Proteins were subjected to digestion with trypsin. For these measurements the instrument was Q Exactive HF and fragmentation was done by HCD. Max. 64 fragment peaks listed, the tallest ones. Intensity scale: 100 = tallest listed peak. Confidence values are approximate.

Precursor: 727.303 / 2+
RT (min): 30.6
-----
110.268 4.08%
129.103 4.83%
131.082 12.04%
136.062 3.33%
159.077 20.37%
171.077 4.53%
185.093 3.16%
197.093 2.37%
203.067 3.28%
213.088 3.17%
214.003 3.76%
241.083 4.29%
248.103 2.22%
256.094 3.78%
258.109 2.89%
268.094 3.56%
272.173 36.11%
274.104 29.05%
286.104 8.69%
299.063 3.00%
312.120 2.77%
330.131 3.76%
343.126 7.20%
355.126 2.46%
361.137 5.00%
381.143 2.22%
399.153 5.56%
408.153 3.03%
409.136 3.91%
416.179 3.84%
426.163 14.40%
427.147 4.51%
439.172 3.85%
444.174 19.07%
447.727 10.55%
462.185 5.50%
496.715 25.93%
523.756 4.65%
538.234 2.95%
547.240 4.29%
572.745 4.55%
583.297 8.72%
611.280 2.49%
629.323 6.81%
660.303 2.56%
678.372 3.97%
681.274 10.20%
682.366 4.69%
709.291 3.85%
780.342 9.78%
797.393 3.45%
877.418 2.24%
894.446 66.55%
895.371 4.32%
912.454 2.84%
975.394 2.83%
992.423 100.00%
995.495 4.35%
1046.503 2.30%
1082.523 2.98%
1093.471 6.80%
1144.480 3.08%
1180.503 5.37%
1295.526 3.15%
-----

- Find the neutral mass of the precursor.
  1452.591 Da, calculated as (m/z − 1.00728) × 2.

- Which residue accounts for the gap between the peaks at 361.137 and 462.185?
  Peak-to-peak difference 101.048; matches threonine (T), residue mass 101.048.

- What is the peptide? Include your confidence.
  SADSTPDVNQS(ph)PR
Conf.: 99%

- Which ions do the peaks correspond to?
  131.082 a2 | 159.077 b2 | 185.093 PD-CO internal | 203.067 DS internal | 213.088 PD internal | 256.094 b3-H2O | 272.173 y2 | 274.104 b3 | 343.126 b4-H2O | 361.137 b4 | 439.172 y3 | 444.174 b5-H2O | 447.727 y8-H3PO4++ | 462.185 b5 | 496.715 y8++ | 538.234 y9-H2O++ | 547.240 y9++ | 583.297 y5-H3PO4 | 681.274 y5 | 682.366 y6-H3PO4 | 780.342 y6 | 797.393 y7-H3PO4 | 894.446 y8-H3PO4 | 895.371 y7 | 975.394 y8-NH3 | 992.423 y8 | 995.495 y9-H3PO4 | 1082.523 y10-H3PO4 | 1093.471 y9 | 1180.503 y10 | 1295.526 y11

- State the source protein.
  MAP kinase-activating death domain protein (MADD, Q8WXG6), residues 146 to 158.

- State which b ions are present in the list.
  b2, b3, b4 and b5.

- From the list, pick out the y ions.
  y2, y3, y5, y6, y7, y8, y9, y10 and y11.